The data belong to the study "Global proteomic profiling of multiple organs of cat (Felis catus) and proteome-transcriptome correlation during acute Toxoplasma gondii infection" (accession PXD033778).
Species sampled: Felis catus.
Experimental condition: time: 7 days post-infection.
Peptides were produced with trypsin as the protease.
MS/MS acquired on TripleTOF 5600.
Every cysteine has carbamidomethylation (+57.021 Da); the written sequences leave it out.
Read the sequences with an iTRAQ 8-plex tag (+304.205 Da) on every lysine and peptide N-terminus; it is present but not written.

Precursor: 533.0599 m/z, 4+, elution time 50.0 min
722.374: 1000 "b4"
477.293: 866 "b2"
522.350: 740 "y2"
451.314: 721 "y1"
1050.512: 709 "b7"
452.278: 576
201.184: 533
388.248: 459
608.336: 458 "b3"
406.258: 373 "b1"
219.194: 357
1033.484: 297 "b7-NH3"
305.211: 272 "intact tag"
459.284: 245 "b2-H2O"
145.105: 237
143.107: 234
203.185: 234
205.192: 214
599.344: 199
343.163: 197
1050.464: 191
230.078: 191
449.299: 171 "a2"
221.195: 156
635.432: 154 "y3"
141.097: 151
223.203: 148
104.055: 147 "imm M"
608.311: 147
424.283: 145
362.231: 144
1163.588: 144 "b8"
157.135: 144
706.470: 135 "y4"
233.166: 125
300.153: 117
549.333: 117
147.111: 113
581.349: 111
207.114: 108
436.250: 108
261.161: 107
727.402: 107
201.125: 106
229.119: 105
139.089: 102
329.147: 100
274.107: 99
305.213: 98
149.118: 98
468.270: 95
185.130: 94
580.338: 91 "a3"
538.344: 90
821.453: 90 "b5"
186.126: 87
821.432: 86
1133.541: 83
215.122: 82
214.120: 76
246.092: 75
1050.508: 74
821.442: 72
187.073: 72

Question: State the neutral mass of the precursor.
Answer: Result 2128.210 Da; calc: (m/z − 1.00728) × 4.

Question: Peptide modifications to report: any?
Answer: No, none.

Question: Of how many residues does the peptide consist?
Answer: Length: 14 residues.

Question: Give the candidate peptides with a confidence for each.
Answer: TAMNVNDLFLAIAK (0.99)

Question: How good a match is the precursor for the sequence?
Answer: The m/z should be 533.0617 in theory, so the error is -3.3 ppm.

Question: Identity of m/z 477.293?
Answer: The peak at m/z 477.293 is assigned to b2, which represents the first 2 residues (TA), charge 1+.

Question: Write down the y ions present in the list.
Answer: y1, y2, y3 and y4.

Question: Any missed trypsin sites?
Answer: Missed sites: 0.